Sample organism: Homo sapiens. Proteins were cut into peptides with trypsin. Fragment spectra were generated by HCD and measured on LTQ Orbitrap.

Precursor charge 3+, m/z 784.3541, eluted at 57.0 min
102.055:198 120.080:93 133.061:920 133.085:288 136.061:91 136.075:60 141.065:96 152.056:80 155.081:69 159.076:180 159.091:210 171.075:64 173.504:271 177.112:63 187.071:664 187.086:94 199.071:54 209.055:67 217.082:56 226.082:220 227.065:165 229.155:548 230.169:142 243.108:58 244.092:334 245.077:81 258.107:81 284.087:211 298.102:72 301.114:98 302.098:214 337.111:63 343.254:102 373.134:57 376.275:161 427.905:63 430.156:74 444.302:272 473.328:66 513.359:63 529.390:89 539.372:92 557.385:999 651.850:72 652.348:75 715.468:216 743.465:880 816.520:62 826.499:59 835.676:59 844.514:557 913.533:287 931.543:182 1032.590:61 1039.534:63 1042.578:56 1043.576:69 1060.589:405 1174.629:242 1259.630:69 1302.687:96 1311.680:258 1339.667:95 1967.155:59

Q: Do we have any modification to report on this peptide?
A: Yes, report a TMT 6/10/11-plex tag on the N-terminus.

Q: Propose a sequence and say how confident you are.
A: [+229.1629]-LTLWTSENQGDEGDAGEGEN
ID confidence: 99%

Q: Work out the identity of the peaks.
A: 102.055 [immonium E] | 133.061 [y1] | 159.076 [int EG-CO] | 159.091 [immonium W] | 187.071 [int EG] | 199.071 [int SE-H2O] | 217.082 [int SE] | 230.169 [tag ion] | 243.108 [int NQ] | 244.092 [y2-H2O] | 245.077 [y2-NH3] | 258.107 [int AGE] | 301.114 [y3-H2O] | 302.098 [y3-NH3] | 343.254 [b1] | 373.134 [int EGDA] | 430.156 [y4-H2O] | 444.302 [b2] | 529.390 [a3] | 539.372 [b3-H2O] | 557.385 [b3] | 715.468 [a4] | 743.465 [b4] | 816.520 [a5] | 826.499 [b5-H2O] | 844.514 [b5] | 913.533 [b6-H2O] | 931.543 [b6] | 1032.590 [a7] | 1042.578 [b7-H2O] | 1043.576 [b7-H2O M+1] | 1060.589 [b7] | 1174.629 [b8] | 1302.687 [b9]

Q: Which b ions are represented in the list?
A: b1, b2, b3, b4, b5, b6, b7, b8 and b9.

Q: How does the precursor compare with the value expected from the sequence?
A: Calc. m/z 784.3539, error +0.2 ppm.

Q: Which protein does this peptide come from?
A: 14-3-3 protein beta/alpha (YWHAB, P31946), residues 227 to 246.

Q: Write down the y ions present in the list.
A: y1.